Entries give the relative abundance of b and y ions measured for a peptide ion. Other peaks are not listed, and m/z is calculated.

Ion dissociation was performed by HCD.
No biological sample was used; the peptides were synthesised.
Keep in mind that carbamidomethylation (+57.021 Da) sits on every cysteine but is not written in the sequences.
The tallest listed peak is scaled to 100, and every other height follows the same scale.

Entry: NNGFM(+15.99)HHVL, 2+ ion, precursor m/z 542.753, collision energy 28
132.102  6 (y1)
229.093  69 (b2)
231.170  29 (y2)
286.115  26 (b3)
368.229  26 (y3)
400.200  5 (y6(2+))
427.672  50 (b7(2+))
428.710  43 (y7(2+))
433.183  8 (b4)
477.206  75 (b8(2+))
485.732  67 (y8(2+))
505.288  32 (y4)
652.324  33 (y5)
717.277  6 (b6)
799.392  25 (y6)
854.336  39 (b7)
856.413  100 (y7)
953.405  5 (b8)
970.456  10 (y8)

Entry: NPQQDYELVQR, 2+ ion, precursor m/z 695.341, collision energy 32
175.119  25 (y1)
212.103  14 (b2)
303.178  37 (y2)
340.162  25 (b3)
402.246  35 (y3)
468.220  4 (b4)
515.330  48 (y4)
583.247  3 (b5)
589.794  3 (y9(2+))
638.320  52 (y10(2+))
644.373  40 (y5)
807.436  57 (y6)
875.353  2 (b7)
922.463  70 (y7)
1050.521  100 (y8)
1178.580  26 (y9)
1275.633  1 (y10)

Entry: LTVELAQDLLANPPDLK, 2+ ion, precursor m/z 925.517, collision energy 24
147.113  2 (y1)
215.139  4 (b2)
260.197  3 (y2)
314.207  1 (b3)
443.250  13 (b4)
472.277  7 (y4)
556.334  7 (b5)
569.329  100 (y5)
612.335  1 (y11(2+))
627.371  6 (b6)
683.372  28 (y6)
754.409  25 (y7)
755.430  9 (b7)
818.451  1 (y15(2+))
867.493  14 (y8)
870.457  9 (b8)
980.578  10 (y9)
983.541  9 (b9)
1095.604  16 (y10)
1096.625  15 (b10)
1167.662  8 (b11)
1223.663  18 (y11)
1281.705  11 (b12)
1294.700  25 (y12)
1407.784  9 (y13)
1536.827  5 (y14)